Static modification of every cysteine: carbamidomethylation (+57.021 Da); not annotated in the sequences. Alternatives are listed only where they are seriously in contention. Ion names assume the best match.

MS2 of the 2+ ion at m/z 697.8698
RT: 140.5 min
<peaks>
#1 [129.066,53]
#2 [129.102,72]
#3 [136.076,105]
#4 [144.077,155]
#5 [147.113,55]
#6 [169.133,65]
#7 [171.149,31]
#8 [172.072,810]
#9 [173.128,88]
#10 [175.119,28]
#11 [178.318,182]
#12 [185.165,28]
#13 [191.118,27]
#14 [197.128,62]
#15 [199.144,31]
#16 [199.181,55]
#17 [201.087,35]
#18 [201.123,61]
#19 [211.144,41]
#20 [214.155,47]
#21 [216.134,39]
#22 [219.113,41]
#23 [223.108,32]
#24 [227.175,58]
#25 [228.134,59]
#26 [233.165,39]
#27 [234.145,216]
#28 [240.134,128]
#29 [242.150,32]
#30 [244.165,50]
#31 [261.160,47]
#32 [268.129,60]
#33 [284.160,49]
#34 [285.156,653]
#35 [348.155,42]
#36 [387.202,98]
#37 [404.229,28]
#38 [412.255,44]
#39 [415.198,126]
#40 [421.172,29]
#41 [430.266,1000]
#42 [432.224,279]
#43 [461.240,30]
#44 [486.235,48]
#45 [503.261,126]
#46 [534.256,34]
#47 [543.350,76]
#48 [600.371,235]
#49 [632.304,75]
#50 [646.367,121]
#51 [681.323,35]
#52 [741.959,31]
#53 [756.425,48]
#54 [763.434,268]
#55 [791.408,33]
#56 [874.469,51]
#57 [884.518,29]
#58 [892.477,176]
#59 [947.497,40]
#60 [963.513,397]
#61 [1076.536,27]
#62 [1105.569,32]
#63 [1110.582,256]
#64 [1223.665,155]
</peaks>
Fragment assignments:
ion	m/z
y1	147.113
y2	234.145
y4	430.266
y5	543.350
y6	600.371
y7	763.434
y8	892.477
y9	963.513
y10	1110.582
y11	1223.665
b1	172.072
b2	285.156
b3	432.224
b4	503.261
b5	632.304
y1-H2O	129.102
y2-H2O	216.134
y4-H2O	412.255
y8-H2O	874.469
b2-NH3	268.129
b3-NH3	415.198
b4-NH3	486.235
a1	144.077
a3	404.229
internal-PV-CO	169.133
internal-FA-CO	191.118
internal-PV	197.128
internal-AE	201.087
internal-LP	211.144
internal-FA	219.113
internal-LF-CO	233.165
internal-LF	261.160
internal-PVS	284.160
internal-FAE	348.155
internal-AEYG	421.172
internal-LFAE	461.240
imm. Y	136.076
ID: (carb)-QLFAEYGLPVSK (fairly high)
Mods: carbamylation on the N-terminus | Formula: C65H99N15O19 | Calculated mass: 1393.7242 Da | Error: +0.6 ppm | Bonds covered: 10 of 11 | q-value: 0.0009

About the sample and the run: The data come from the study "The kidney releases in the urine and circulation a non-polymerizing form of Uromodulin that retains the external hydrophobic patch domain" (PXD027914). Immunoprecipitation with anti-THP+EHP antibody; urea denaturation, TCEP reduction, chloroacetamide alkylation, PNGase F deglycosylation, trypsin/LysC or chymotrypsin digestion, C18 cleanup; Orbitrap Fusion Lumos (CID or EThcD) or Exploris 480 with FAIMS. Sample details: organism: Homo sapiens; method: Orbitrap Fusion Lumos, trypsin digest, EThcD. Proteolysis: trypsin. The fragmentation method was HCD.